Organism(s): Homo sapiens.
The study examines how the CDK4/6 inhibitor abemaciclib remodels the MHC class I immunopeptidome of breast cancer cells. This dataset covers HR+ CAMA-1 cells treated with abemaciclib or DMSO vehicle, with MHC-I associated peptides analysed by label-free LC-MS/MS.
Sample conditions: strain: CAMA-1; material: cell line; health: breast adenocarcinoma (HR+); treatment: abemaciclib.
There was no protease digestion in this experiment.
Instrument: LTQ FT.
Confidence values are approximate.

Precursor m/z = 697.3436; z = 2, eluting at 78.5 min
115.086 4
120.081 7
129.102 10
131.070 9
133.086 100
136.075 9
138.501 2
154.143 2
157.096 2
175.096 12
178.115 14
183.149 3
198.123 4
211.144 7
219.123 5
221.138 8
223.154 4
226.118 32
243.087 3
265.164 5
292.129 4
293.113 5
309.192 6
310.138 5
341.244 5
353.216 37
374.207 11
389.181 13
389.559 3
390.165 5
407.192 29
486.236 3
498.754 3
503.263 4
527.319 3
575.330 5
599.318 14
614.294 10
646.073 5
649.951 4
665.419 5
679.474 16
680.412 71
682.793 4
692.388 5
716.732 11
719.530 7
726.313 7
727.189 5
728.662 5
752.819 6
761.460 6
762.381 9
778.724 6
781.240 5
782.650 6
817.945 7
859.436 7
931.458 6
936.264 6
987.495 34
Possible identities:
  PLYPQPYQPQY (prob. 0.99)
PTMs: none
Precursor error: +0.9 ppm
Matched intensity: 25%
Bonds covered: 6 of 10
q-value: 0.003
Species: Homo sapiens
Order taken from the database: P1-L2, P4-Q5, P6-Y7, Q10-Y11
Ions assigned:
115.086 4 ?
120.081 7 ?
129.102 10 ?
131.070 9 ?
133.086 100 ?
136.075 9 Imm-Y
138.501 2 ?
154.143 2 ?
157.096 2 ?
175.096 12 ?
178.115 14 ?
183.149 3 a2
198.123 4 ?
211.144 7 b2
219.123 5 ?
221.138 8 ?
223.154 4 ?
226.118 32 ?
243.087 3 ?
265.164 5 ?
292.129 4 y2-18
293.113 5 y2-17
309.192 6 ?
310.138 5 y2
341.244 5 ?
353.216 37 ?
374.207 11 b3
389.181 13 y3-18
389.559 3 ?
390.165 5 y3-17
407.192 29 y3
486.236 3 int. YPQP
498.754 3 ?
503.263 4 ?
527.319 3 ?
575.330 5 ?
599.318 14 b5
614.294 10 int. PQPYQ
646.073 5 ?
649.951 4 ?
665.419 5 ?
679.474 16 ?
680.412 71 ?
682.793 4 ?
692.388 5 ?
716.732 11 ?
719.530 7 ?
726.313 7 ?
727.189 5 ?
728.662 5 ?
752.819 6 ?
761.460 6 ?
762.381 9 ?
778.724 6 ?
781.240 5 ?
782.650 6 ?
817.945 7 ?
859.436 7 b7
931.458 6 ?
936.264 6 ?
987.495 34 b8